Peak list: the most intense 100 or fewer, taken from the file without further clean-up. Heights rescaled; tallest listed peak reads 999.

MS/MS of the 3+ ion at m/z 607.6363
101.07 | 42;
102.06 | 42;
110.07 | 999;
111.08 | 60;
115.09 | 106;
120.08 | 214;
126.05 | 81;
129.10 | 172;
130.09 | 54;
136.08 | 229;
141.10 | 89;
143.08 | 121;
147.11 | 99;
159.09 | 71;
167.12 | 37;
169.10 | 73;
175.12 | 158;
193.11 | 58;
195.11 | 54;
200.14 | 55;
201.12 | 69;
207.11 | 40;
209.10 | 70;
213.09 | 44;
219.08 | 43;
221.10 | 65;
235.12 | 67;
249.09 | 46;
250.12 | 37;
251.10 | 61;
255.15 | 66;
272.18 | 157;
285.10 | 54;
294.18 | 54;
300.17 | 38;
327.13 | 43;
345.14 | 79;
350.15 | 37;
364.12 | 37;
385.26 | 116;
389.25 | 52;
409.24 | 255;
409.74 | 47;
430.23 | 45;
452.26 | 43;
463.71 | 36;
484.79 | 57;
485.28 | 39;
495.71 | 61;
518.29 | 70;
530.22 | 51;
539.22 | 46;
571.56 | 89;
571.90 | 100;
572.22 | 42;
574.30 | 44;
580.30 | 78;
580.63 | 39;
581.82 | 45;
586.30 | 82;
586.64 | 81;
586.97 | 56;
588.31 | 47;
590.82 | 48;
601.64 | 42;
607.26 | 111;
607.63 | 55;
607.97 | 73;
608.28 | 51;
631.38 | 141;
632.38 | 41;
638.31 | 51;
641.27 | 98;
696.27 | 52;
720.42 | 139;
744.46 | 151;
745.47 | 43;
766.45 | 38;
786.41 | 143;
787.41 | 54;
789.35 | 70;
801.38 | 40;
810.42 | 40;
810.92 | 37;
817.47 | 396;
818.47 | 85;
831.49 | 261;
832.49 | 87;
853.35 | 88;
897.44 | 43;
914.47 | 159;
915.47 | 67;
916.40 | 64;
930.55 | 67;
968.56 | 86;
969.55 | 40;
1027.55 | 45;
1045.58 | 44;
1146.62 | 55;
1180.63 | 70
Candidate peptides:
1. HM(ox)EINPDHSIIETLR - very high, 99%
Elemental formula: C77H125N23O26S; Backbone bonds with an ion: 9 of 14; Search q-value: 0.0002
Interpreted peaks: 102.06 -> imm E; 110.07 -> imm H; 111.08 -> imm H isotope; 175.12 -> y1; 221.10 -> b2-CH4SO; 285.10 -> b2; 327.13 -> int NPD; 350.15 -> b3-CH4SO; 389.25 -> y3; 495.71 -> b8 2+; 518.29 -> y4; 530.22 -> b9-H2O 2+; 539.22 -> b9 2+; 581.82 -> y10-H2O 2+; 586.30 -> prec-CH4SO 3+; 586.64 -> prec-CH4SO 3+ isotope; 586.97 -> prec-CH4SO 3+ 2nd isotope; 590.82 -> y10 2+; 601.64 -> prec-H2O 3+; 607.63 -> prec 3+; 607.97 -> prec 3+ isotope; 631.38 -> y5; 632.38 -> y5 isotope; 641.27 -> b5; 744.46 -> y6; 745.47 -> y6 isotope; 789.35 -> b7-CH4SO; 831.49 -> y7; 832.49 -> y7 isotope; 853.35 -> b7; 968.56 -> y8; 1180.63 -> y10
Likely also present: AASDIAM(ox)TDLPPTHPIR/3 at m/z 607.98, with 143.08 -> b2; 345.14 -> b4; 385.26 -> y3; 720.42 -> y6; 817.47 -> y7; 930.55 -> y8; 1146.62 -> y10

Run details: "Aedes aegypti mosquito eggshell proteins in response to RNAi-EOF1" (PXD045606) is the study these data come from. This sample is of Aedes aegypti aegypti origin. Eggshells enriched by Dounce homogenization and filtration, extracted in 6 M guanidine HCl, ethanol precipitated, run 1 cm into SDS-PAGE gel, in-gel trypsin/LysC digestion, Q Exactive Plus nanoESI LC-MS/MS. Experimental condition: material: eggshell from mature ovarian follicles; extract: 6 M guanidine hydrochloride extraction, gel band; time: 4 days after blood meal. The proteins underwent trypsin digestion. The measurements were made on Q Exactive Plus.